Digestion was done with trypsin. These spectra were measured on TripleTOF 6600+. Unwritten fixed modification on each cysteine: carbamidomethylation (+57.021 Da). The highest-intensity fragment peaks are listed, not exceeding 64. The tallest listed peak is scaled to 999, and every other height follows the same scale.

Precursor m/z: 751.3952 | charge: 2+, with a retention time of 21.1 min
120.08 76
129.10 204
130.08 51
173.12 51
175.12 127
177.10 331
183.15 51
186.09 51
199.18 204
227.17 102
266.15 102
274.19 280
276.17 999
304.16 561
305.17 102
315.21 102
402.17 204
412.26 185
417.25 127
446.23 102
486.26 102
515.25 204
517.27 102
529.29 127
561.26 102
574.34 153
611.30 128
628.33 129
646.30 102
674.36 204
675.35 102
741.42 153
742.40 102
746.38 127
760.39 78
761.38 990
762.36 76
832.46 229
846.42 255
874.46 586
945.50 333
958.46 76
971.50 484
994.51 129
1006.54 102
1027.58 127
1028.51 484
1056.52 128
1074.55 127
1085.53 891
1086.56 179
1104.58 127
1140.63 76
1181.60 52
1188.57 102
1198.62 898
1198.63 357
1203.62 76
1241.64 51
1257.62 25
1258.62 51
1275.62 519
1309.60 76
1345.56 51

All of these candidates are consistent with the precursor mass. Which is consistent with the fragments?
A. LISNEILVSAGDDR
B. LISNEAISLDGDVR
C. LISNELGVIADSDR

Choice B, LISNEAISLDGDVR.

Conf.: very high
What each peak is: 175.12 y(1), 199.18 a(2), 227.17 b(2), 274.19 y(2), 446.23 y(4), 561.26 y(5), 611.30 b(6)-NH3, 628.33 b(6), 741.42 b(7), 742.40 precursor-H2O(2+), 761.38 y(7), 874.46 y(8), 945.50 y(9), 1056.52 y(10)-H2O, 1074.55 y(10), 1188.57 y(11), 1257.62 y(12)-H2O, 1275.62 y(12)